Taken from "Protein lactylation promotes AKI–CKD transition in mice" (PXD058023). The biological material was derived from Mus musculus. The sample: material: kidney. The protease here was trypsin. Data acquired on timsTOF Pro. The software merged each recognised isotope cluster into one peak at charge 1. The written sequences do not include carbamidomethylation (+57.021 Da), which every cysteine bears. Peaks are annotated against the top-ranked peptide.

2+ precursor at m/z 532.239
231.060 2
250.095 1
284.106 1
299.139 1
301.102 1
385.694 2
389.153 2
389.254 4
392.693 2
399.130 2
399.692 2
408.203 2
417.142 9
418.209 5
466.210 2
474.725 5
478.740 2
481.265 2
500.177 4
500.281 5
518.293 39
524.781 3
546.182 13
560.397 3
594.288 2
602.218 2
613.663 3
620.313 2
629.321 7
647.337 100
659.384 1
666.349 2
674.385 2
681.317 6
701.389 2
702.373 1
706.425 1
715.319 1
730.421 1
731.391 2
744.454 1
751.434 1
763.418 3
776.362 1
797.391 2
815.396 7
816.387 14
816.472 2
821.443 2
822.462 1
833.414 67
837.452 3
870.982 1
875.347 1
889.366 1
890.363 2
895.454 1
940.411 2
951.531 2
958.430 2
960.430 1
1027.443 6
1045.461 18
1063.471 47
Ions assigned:
389.25: y2 +K(hib)R
518.29: y3 +E
647.34: y4 +E
833.41: y5 +W
474.73: y6++ +D
231.06: b2 +DD
417.14: b3 +W
546.18: b4 +E
889.37: b6 +EK(hib)
500.28: y3-H2O
629.32: y4-H2O
815.40: y5-H2O
816.39: y5-NH3
408.20: y5-H2O++
466.21: y6-NH3++
399.13: b3-H2O
1063.47: prec
Proposed peptide: DDWEEK(hib)R [highly likely]
Modified residues: hydroxyisobutyrylation on K6 | Formula: C45H66N12O18 | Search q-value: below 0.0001 | Precursor neutral mass: 1062.463 Da | Residues the ladder does not order: none